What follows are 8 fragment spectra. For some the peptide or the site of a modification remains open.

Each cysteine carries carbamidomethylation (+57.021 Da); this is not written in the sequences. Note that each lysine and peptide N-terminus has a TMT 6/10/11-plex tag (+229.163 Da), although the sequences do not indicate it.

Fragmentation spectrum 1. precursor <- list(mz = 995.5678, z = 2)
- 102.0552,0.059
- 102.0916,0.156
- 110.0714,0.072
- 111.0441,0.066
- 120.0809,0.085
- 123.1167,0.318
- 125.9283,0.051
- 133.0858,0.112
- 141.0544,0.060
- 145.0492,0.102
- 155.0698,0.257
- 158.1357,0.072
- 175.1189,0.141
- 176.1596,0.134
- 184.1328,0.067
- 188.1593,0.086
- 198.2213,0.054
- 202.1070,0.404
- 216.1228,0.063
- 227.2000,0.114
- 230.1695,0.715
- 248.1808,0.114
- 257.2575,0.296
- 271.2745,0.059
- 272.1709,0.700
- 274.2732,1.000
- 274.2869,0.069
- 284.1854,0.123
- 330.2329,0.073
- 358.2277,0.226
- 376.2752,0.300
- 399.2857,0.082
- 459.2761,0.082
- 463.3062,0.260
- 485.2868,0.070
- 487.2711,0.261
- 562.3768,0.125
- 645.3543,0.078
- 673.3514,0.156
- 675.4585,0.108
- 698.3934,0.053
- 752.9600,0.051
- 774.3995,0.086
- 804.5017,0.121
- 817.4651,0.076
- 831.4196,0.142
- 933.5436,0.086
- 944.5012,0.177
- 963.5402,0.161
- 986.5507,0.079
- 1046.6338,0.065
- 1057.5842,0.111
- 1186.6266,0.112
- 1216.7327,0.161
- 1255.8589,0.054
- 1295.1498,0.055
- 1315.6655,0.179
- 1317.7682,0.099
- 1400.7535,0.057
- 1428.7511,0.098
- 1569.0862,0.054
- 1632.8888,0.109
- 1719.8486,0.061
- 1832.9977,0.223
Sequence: no reliable match
Precursor neutral mass: 1989.121 Da

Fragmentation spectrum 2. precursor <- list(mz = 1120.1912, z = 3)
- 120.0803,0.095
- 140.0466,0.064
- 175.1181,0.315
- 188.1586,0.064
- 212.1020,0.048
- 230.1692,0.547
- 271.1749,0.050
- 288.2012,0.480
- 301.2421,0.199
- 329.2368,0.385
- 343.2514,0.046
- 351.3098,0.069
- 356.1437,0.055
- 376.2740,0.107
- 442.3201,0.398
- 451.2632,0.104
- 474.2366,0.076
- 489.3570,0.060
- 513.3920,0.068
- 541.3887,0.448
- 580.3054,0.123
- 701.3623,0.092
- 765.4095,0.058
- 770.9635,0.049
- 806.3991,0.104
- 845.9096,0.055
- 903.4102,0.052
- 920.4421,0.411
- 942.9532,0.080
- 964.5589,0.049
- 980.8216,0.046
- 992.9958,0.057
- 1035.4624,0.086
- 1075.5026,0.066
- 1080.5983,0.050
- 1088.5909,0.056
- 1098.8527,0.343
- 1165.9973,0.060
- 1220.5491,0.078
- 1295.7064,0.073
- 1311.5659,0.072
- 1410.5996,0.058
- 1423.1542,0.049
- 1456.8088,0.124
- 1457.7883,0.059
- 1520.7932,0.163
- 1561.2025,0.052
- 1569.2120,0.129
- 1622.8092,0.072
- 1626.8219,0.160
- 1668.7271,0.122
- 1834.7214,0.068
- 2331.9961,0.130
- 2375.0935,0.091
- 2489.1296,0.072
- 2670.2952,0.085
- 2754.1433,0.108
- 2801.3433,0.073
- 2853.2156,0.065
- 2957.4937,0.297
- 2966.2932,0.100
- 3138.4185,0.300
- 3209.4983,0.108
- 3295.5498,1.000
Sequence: VIVPNM(+15.99)EFRDEDEEVFEDNPEEYIR
Estimated confidence: very strong
Cleavages seen: 13 of 24
Protein: Exportin-2 (NEMVEDRAFT_v1g185581, A7S4K7)
Organism: Nematostella vectensis
Precursor neutral mass: 3357.552 Da
Peaks accounted for:
- 120.0803,0.095 <imm. F>
- 140.0466,0.064 <unassigned>
- 175.1181,0.315 <y1>
- 188.1586,0.064 <unassigned>
- 212.1020,0.048 <unassigned>
- 230.1692,0.547 <intact tag>
- 271.1749,0.050 <y2-NH3>
- 288.2012,0.480 <y2>
- 301.2421,0.199 <a1>
- 329.2368,0.385 <b1>
- 343.2514,0.046 <unassigned>
- 351.3098,0.069 <unassigned>
- 356.1437,0.055 <internal-PEE>
- 376.2740,0.107 <unassigned>
- 442.3201,0.398 <b2>
- 451.2632,0.104 <y3>
- 474.2366,0.076 <unassigned>
- 489.3570,0.060 <unassigned>
- 513.3920,0.068 <a3>
- 541.3887,0.448 <b3>
- 580.3054,0.123 <y4>
- 701.3623,0.092 <unassigned>
- 765.4095,0.058 <unassigned>
- 770.9635,0.049 <unassigned>
- 806.3991,0.104 <y6>
- 845.9096,0.055 <b12²⁺>
- 903.4102,0.052 <y7-NH3>
- 920.4421,0.411 <y7>
- 942.9532,0.080 <unassigned>
- 964.5589,0.049 <b7-CH4SO>
- 980.8216,0.046 <unassigned>
- 992.9958,0.057 <unassigned>
- 1035.4624,0.086 <y8>
- 1075.5026,0.066 <unassigned>
- 1080.5983,0.050 <unassigned>
- 1088.5909,0.056 <unassigned>
- 1098.8527,0.343 <parent-CH4SO³⁺>
- 1165.9973,0.060 <y18²⁺>
- 1220.5491,0.078 <unassigned>
- 1295.7064,0.073 <unassigned>
- 1311.5659,0.072 <y10>
- 1410.5996,0.058 <unassigned>
- 1423.1542,0.049 <unassigned>
- 1456.8088,0.124 <unassigned>
- 1457.7883,0.059 <unassigned>
- 1520.7932,0.163 <unassigned>
- 1561.2025,0.052 <unassigned>
- 1569.2120,0.129 <unassigned>
- 1622.8092,0.072 <unassigned>
- 1626.8219,0.160 <b12-CH4SO>
- 1668.7271,0.122 <y13>
- 1834.7214,0.068 <unassigned>
- 2331.9961,0.130 <unassigned>
- 2375.0935,0.091 <unassigned>
- 2489.1296,0.072 <unassigned>
- 2670.2952,0.085 <unassigned>
- 2754.1433,0.108 <unassigned>
- 2801.3433,0.073 <unassigned>
- 2853.2156,0.065 <y23-CH4SO>
- 2957.4937,0.297 <unassigned>
- 2966.2932,0.100 <unassigned>
- 3138.4185,0.300 <unassigned>
- 3209.4983,0.108 <unassigned>
- 3295.5498,1.000 <unassigned>

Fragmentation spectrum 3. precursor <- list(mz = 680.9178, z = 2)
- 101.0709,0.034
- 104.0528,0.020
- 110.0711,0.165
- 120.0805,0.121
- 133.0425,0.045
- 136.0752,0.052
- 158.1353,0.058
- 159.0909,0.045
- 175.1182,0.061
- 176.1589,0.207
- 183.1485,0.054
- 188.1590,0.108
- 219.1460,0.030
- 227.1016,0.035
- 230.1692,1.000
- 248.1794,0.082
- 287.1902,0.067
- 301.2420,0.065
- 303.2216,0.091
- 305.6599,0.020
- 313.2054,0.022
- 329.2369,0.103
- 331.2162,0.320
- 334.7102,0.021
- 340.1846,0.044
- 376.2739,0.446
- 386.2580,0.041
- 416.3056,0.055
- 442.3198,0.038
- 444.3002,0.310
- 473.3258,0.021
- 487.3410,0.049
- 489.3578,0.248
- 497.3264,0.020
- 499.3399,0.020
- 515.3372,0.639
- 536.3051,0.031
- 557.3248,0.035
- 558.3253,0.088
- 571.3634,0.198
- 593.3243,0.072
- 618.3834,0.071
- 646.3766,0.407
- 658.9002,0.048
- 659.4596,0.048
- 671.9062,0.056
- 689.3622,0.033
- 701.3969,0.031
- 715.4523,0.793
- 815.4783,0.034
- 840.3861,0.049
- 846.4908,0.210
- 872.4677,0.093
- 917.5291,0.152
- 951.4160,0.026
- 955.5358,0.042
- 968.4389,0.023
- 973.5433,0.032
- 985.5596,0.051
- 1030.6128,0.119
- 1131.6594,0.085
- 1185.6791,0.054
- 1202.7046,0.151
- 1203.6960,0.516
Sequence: TLAMPELK
Estimated confidence: strong
Cleavages seen: 6 of 7
Protein: Thrombospondin (M4LY86)
Organism: Nematostella vectensis
Precursor neutral mass: 1359.821 Da
Peaks accounted for:
- 101.0709,0.034 <unassigned>
- 104.0528,0.020 <imm. M>
- 110.0711,0.165 <unassigned>
- 120.0805,0.121 <unassigned>
- 133.0425,0.045 <unassigned>
- 136.0752,0.052 <unassigned>
- 158.1353,0.058 <unassigned>
- 159.0909,0.045 <unassigned>
- 175.1182,0.061 <unassigned>
- 176.1589,0.207 <unassigned>
- 183.1485,0.054 <unassigned>
- 188.1590,0.108 <unassigned>
- 219.1460,0.030 <unassigned>
- 227.1016,0.035 <internal-PE>
- 230.1692,1.000 <intact tag>
- 248.1794,0.082 <unassigned>
- 287.1902,0.067 <unassigned>
- 301.2420,0.065 <unassigned>
- 303.2216,0.091 <a1>
- 305.6599,0.020 <unassigned>
- 313.2054,0.022 <unassigned>
- 329.2369,0.103 <unassigned>
- 331.2162,0.320 <b1>
- 334.7102,0.021 <unassigned>
- 340.1846,0.044 <internal-PEL>
- 376.2739,0.446 <y1>
- 386.2580,0.041 <unassigned>
- 416.3056,0.055 <a2>
- 442.3198,0.038 <unassigned>
- 444.3002,0.310 <b2>
- 473.3258,0.021 <unassigned>
- 487.3410,0.049 <a3>
- 489.3578,0.248 <y2>
- 497.3264,0.020 <b3-H2O>
- 499.3399,0.020 <unassigned>
- 515.3372,0.639 <b3>
- 536.3051,0.031 <unassigned>
- 557.3248,0.035 <unassigned>
- 558.3253,0.088 <unassigned>
- 571.3634,0.198 <unassigned>
- 593.3243,0.072 <unassigned>
- 618.3834,0.071 <a4>
- 646.3766,0.407 <b4>
- 658.9002,0.048 <unassigned>
- 659.4596,0.048 <unassigned>
- 671.9062,0.056 <parent-H2O²⁺>
- 689.3622,0.033 <unassigned>
- 701.3969,0.031 <unassigned>
- 715.4523,0.793 <y4>
- 815.4783,0.034 <unassigned>
- 840.3861,0.049 <unassigned>
- 846.4908,0.210 <y5>
- 872.4677,0.093 <b6>
- 917.5291,0.152 <y6>
- 951.4160,0.026 <unassigned>
- 955.5358,0.042 <unassigned>
- 968.4389,0.023 <unassigned>
- 973.5433,0.032 <unassigned>
- 985.5596,0.051 <b7>
- 1030.6128,0.119 <y7>
- 1131.6594,0.085 <unassigned>
- 1185.6791,0.054 <unassigned>
- 1202.7046,0.151 <unassigned>
- 1203.6960,0.516 <unassigned>

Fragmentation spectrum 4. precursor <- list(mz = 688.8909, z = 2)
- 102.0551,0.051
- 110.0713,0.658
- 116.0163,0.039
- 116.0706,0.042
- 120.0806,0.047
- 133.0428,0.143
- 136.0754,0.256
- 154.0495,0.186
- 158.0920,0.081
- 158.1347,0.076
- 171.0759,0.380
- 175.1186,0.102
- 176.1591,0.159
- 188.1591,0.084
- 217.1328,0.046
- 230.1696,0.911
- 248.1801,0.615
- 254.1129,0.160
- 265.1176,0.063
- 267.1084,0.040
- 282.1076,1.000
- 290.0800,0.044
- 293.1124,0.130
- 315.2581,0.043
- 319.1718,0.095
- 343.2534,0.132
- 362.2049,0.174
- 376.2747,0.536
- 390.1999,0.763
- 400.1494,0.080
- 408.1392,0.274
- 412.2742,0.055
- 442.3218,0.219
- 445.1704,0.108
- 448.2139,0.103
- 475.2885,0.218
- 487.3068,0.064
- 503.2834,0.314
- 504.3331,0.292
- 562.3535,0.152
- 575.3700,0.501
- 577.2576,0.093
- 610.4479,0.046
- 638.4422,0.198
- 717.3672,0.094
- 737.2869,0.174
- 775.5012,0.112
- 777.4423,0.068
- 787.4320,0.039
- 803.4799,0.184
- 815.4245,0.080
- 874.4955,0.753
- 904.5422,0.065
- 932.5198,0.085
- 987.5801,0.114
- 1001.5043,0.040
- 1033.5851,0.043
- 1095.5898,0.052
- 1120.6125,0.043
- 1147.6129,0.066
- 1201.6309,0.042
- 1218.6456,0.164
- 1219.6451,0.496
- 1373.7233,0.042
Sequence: CIPSQWK
Estimated confidence: moderate
Precursor neutral mass: 1375.767 Da
Peaks accounted for:
- 102.0551,0.051 <unassigned>
- 110.0713,0.658 <unassigned>
- 116.0163,0.039 <unassigned>
- 116.0706,0.042 <unassigned>
- 120.0806,0.047 <unassigned>
- 133.0428,0.143 <imm. C(cam)>
- 136.0754,0.256 <unassigned>
- 154.0495,0.186 <unassigned>
- 158.0920,0.081 <unassigned>
- 158.1347,0.076 <unassigned>
- 171.0759,0.380 <unassigned>
- 175.1186,0.102 <unassigned>
- 176.1591,0.159 <unassigned>
- 188.1591,0.084 <unassigned>
- 217.1328,0.046 <unassigned>
- 230.1696,0.911 <intact tag>
- 248.1801,0.615 <unassigned>
- 254.1129,0.160 <unassigned>
- 265.1176,0.063 <unassigned>
- 267.1084,0.040 <unassigned>
- 282.1076,1.000 <unassigned>
- 290.0800,0.044 <unassigned>
- 293.1124,0.130 <unassigned>
- 315.2581,0.043 <unassigned>
- 319.1718,0.095 <unassigned>
- 343.2534,0.132 <unassigned>
- 362.2049,0.174 <a1>
- 376.2747,0.536 <y1>
- 390.1999,0.763 <b1>
- 400.1494,0.080 <unassigned>
- 408.1392,0.274 <unassigned>
- 412.2742,0.055 <unassigned>
- 442.3218,0.219 <unassigned>
- 445.1704,0.108 <unassigned>
- 448.2139,0.103 <unassigned>
- 475.2885,0.218 <a2>
- 487.3068,0.064 <unassigned>
- 503.2834,0.314 <b2>
- 504.3331,0.292 <unassigned>
- 562.3535,0.152 <y2>
- 575.3700,0.501 <unassigned>
- 577.2576,0.093 <unassigned>
- 610.4479,0.046 <unassigned>
- 638.4422,0.198 <unassigned>
- 717.3672,0.094 <unassigned>
- 737.2869,0.174 <unassigned>
- 775.5012,0.112 <unassigned>
- 777.4423,0.068 <y4>
- 787.4320,0.039 <a5>
- 803.4799,0.184 <unassigned>
- 815.4245,0.080 <b5>
- 874.4955,0.753 <y5>
- 904.5422,0.065 <unassigned>
- 932.5198,0.085 <unassigned>
- 987.5801,0.114 <y6>
- 1001.5043,0.040 <b6>
- 1033.5851,0.043 <unassigned>
- 1095.5898,0.052 <unassigned>
- 1120.6125,0.043 <unassigned>
- 1147.6129,0.066 <unassigned>
- 1201.6309,0.042 <unassigned>
- 1218.6456,0.164 <unassigned>
- 1219.6451,0.496 <unassigned>
- 1373.7233,0.042 <unassigned>

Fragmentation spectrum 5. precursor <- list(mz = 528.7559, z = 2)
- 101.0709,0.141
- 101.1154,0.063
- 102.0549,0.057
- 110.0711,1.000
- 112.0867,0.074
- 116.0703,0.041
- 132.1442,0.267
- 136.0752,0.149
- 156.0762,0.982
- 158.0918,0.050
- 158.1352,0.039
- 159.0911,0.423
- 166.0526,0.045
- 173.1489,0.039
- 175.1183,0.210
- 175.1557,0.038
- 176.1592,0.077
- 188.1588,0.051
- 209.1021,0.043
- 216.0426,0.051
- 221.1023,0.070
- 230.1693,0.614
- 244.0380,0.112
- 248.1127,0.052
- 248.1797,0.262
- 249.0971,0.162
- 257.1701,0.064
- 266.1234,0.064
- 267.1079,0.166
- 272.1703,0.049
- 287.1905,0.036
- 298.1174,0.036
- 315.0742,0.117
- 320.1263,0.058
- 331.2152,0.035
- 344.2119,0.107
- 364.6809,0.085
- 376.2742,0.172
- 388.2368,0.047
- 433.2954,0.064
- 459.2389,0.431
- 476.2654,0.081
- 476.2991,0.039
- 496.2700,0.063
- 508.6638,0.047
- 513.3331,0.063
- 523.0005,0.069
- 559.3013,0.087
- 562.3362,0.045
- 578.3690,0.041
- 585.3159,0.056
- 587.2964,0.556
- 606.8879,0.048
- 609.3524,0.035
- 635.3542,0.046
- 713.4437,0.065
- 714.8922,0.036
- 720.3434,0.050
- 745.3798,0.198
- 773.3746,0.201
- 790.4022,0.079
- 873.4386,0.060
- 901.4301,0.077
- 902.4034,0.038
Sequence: none found
Precursor neutral mass: 1055.497 Da

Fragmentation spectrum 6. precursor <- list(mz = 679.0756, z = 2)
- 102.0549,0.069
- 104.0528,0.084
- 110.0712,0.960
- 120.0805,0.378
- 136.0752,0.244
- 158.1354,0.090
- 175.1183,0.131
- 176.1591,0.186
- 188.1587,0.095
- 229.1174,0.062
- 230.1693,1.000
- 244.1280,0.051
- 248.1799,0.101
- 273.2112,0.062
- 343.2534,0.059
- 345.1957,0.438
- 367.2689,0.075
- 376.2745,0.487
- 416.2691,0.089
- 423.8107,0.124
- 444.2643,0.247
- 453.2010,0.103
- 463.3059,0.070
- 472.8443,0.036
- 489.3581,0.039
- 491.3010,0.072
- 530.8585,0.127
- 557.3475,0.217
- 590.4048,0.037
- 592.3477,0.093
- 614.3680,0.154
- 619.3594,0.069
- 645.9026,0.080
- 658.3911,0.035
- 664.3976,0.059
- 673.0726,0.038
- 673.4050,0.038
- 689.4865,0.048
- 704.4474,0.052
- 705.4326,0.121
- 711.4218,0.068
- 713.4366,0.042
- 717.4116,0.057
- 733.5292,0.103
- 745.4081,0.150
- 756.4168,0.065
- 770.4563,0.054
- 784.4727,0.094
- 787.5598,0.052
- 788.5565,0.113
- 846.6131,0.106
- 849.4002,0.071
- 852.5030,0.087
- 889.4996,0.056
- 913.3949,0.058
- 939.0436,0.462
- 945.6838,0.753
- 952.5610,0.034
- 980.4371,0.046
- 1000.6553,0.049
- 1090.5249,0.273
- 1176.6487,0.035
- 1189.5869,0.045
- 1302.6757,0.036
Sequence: no reliable match
Precursor neutral mass: 1356.137 Da

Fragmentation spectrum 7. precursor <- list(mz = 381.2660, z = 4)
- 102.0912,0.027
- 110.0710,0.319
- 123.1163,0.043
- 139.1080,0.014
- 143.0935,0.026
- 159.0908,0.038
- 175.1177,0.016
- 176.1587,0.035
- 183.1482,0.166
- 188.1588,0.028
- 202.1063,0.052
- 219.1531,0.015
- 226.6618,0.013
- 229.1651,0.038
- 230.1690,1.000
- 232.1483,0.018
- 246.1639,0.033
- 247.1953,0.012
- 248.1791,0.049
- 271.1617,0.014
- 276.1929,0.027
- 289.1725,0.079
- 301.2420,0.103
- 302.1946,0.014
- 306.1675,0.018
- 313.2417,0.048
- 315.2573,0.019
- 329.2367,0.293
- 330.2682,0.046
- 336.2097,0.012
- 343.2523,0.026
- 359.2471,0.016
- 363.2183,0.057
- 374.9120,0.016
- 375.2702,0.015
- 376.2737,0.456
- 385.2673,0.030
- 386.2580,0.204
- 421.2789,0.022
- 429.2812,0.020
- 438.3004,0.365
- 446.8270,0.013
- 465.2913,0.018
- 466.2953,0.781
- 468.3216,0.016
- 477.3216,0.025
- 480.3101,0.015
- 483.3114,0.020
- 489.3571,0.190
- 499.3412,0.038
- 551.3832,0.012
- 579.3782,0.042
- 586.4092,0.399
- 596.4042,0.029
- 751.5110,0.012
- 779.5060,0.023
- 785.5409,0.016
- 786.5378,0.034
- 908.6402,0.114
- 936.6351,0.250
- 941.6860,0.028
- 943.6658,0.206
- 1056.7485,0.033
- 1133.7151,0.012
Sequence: VHLKPIK
Estimated confidence: very strong
Cleavages seen: 6 of 6
Protein: AAA+ ATPase domain-containing protein (NEMVEDRAFT_v1g107005, A7S706)
Organism: Nematostella vectensis
Precursor neutral mass: 1521.035 Da
Peaks accounted for:
- 102.0912,0.027 <unassigned>
- 110.0710,0.319 <imm. H>
- 123.1163,0.043 <unassigned>
- 139.1080,0.014 <unassigned>
- 143.0935,0.026 <unassigned>
- 159.0908,0.038 <unassigned>
- 175.1177,0.016 <unassigned>
- 176.1587,0.035 <unassigned>
- 183.1482,0.166 <unassigned>
- 188.1588,0.028 <unassigned>
- 202.1063,0.052 <unassigned>
- 219.1531,0.015 <unassigned>
- 226.6618,0.013 <unassigned>
- 229.1651,0.038 <unassigned>
- 230.1690,1.000 <intact tag>
- 232.1483,0.018 <unassigned>
- 246.1639,0.033 <unassigned>
- 247.1953,0.012 <unassigned>
- 248.1791,0.049 <unassigned>
- 271.1617,0.014 <unassigned>
- 276.1929,0.027 <unassigned>
- 289.1725,0.079 <unassigned>
- 301.2420,0.103 <a1>
- 302.1946,0.014 <unassigned>
- 306.1675,0.018 <unassigned>
- 313.2417,0.048 <unassigned>
- 315.2573,0.019 <unassigned>
- 329.2367,0.293 <b1>
- 330.2682,0.046 <unassigned>
- 336.2097,0.012 <unassigned>
- 343.2523,0.026 <unassigned>
- 359.2471,0.016 <y1-NH3>
- 363.2183,0.057 <unassigned>
- 374.9120,0.016 <unassigned>
- 375.2702,0.015 <unassigned>
- 376.2737,0.456 <y1>
- 385.2673,0.030 <unassigned>
- 386.2580,0.204 <unassigned>
- 421.2789,0.022 <unassigned>
- 429.2812,0.020 <unassigned>
- 438.3004,0.365 <a2>
- 446.8270,0.013 <unassigned>
- 465.2913,0.018 <unassigned>
- 466.2953,0.781 <b2>
- 468.3216,0.016 <unassigned>
- 477.3216,0.025 <unassigned>
- 480.3101,0.015 <unassigned>
- 483.3114,0.020 <unassigned>
- 489.3571,0.190 <y2>
- 499.3412,0.038 <unassigned>
- 551.3832,0.012 <a3>
- 579.3782,0.042 <b3>
- 586.4092,0.399 <y3>
- 596.4042,0.029 <unassigned>
- 751.5110,0.012 <unassigned>
- 779.5060,0.023 <unassigned>
- 785.5409,0.016 <unassigned>
- 786.5378,0.034 <unassigned>
- 908.6402,0.114 <a4>
- 936.6351,0.250 <b4>
- 941.6860,0.028 <unassigned>
- 943.6658,0.206 <y4>
- 1056.7485,0.033 <y5>
- 1133.7151,0.012 <unassigned>

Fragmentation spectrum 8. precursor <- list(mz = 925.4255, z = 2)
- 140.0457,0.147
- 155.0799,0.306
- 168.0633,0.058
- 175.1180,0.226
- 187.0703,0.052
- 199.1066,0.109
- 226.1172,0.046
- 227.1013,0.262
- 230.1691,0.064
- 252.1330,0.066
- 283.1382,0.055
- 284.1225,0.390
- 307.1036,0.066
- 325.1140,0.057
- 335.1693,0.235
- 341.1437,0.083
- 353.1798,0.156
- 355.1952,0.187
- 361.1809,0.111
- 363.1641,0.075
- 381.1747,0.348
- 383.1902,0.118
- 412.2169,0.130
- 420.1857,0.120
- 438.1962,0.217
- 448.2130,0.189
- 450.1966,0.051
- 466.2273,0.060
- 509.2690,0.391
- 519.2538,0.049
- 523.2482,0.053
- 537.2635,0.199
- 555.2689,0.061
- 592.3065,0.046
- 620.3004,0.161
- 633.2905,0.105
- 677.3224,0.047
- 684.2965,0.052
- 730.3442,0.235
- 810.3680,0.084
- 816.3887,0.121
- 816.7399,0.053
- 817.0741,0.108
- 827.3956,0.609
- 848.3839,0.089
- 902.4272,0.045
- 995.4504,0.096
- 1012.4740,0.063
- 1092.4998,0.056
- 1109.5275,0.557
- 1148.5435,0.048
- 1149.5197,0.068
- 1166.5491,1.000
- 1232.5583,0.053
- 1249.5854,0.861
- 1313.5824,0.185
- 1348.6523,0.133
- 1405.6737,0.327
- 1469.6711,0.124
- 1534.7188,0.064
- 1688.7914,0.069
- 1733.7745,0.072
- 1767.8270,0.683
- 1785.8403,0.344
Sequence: unassigned
Precursor neutral mass: 1848.836 Da

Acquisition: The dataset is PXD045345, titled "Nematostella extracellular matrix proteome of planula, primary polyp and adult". This one is from Nematostella vectensis. The sample was digested using trypsin. The mass spectrometer used for acquisition was Q Exactive.